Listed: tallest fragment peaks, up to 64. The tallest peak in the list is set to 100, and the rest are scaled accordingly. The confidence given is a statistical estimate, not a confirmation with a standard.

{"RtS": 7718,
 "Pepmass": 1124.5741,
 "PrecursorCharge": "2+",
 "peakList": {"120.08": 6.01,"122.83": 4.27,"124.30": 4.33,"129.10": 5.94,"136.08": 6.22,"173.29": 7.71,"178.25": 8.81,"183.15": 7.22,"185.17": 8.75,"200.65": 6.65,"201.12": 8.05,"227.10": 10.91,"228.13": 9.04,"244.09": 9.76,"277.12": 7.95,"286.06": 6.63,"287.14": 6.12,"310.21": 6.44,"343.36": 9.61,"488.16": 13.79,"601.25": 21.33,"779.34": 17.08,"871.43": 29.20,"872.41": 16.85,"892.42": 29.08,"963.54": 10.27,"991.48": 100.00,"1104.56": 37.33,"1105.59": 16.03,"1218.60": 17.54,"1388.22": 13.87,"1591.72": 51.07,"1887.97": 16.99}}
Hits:
1. RDNETYLVLNEEDILAVIE [0.90]
Modifications: none; Chemical formula: C98H158N24O36; Share of listed intensity explained: 53%; Cleavages seen: 6 of 18
Marked peaks: Y immonium at 136.08, int. LN at 228.13, int. NEED at 488.16, b6 at 779.34, b7 at 892.42, b8 at 991.48, b9 at 1104.56, b10 at 1218.60, b13 at 1591.72

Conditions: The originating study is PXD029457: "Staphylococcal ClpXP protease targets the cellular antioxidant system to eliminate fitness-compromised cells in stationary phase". The origin of the sample is Staphylococcus aureus. The proteins underwent trypsin digestion. Instrument of acquisition: Orbitrap Fusion Lumos.